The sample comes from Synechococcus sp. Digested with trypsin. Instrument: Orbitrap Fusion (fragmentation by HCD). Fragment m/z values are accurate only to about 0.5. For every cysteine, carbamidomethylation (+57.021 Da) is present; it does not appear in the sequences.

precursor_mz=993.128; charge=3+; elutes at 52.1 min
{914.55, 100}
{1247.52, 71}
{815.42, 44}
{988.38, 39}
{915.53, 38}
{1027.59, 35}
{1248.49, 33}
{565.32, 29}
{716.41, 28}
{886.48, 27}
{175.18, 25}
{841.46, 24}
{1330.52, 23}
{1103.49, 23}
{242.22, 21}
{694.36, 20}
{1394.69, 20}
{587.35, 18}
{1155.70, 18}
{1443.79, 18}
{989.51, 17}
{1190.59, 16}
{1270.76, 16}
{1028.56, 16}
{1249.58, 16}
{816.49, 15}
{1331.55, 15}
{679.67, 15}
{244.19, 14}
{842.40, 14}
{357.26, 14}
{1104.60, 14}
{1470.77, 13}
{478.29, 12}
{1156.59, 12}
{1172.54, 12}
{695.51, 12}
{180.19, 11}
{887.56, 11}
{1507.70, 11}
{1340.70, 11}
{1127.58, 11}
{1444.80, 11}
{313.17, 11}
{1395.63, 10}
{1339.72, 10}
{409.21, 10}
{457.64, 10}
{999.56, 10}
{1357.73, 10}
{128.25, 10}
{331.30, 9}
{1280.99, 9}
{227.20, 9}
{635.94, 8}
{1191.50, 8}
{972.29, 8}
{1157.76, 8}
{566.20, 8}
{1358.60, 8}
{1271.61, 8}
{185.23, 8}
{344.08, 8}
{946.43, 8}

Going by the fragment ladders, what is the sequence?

With a charge of 3+, the precursor at m/z 993.128 amounts to 2976.362 Da as a neutral molecule.

y-ion ladder, read starting at the C-terminus, from H2O plus a proton (19.018):
y1 175.18: +156.16 = R
y 478.29: +303.11 = a gap that could be F + R, or M(+15.99) + R
y 565.32: +87.03 = S
y 694.36: +129.04 = E
y 841.46: +147.10 = F
y 988.38: +146.92 = F
y 1103.49: +115.11 = D
y 1190.59: +87.10 = S
y 1247.52: +56.93 = G
y 1394.69: +147.17 = a gap consistent with F, or M(+15.99)
y 1507.70: +113.01 = L/I
Last y ion to MH+: 1469.67 = residues not identified by this step

b ions: N-terminus first, starting mass one proton (1.007):
b2 244.19: +243.18 = a gap that could be D + K/Q, or E + N, or G + W, or R + S
b 587.35: +343.16 = residues not identified by this step
b 716.41: +129.06 = E
b 815.42: +99.01 = V
b 914.55: +99.13 = V
b 1027.59: +113.04 = L/I
b 1155.70: +128.11 = K/Q
b 1270.76: +115.06 = D
b 1357.73: +86.97 = S
b 1470.77: +113.04 = L/I

Sequence with mass gaps: (243.18 Da)(343.16 Da)EVVL(K/Q)DSLL(147.17 Da)GSDFFES(303.11 Da)R. L stands for leucine or isoleucine, which have the same mass.

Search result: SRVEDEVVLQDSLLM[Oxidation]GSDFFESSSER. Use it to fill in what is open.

243.18 = SR (calculated 243.133)
343.16 = VED (calculated 343.138)
147.17 = M[Oxidation] (calculated 147.035)
303.11 = SSE (calculated 303.107)
Peptide mass: 2976.366 Da (calculated).

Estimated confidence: very high
Fragment assignments: y1 +R 175.18, y4 +SSE 478.29, y5 +S 565.32, y6 +E 694.36, y7 +F 841.46, y8 +F 988.38, y9 +D 1103.49, y10 +S 1190.59, y11 +G 1247.52, y12 +M[Oxidation] 1394.69, y13 +L 1507.70, b2 +SR 244.19, b5 +VED 587.35, b6 +E 716.41, b7 +V 815.42, b8 +V 914.55, b9 +L 1027.59, b10 +Q 1155.70, b11 +D 1270.76, b11^2 635.94, b12 +S 1357.73, b12^2 679.67, b13 +L 1470.77, y10-18 1172.54, b2-17 227.20, b12-18 1339.72, b12-17 1340.70, a9 999.56, y5 isotope 566.20, y6 isotope 695.51, b7 isotope 816.49, y7 isotope 842.40, b8 isotope 915.53, y8 isotope 989.51, b9 isotope 1028.56, y9 isotope 1104.60, b10 isotope 1156.59, y10 isotope 1191.50, y11 isotope 1248.49, b11 isotope 1271.61, b12 isotope 1358.60, y12 isotope 1395.63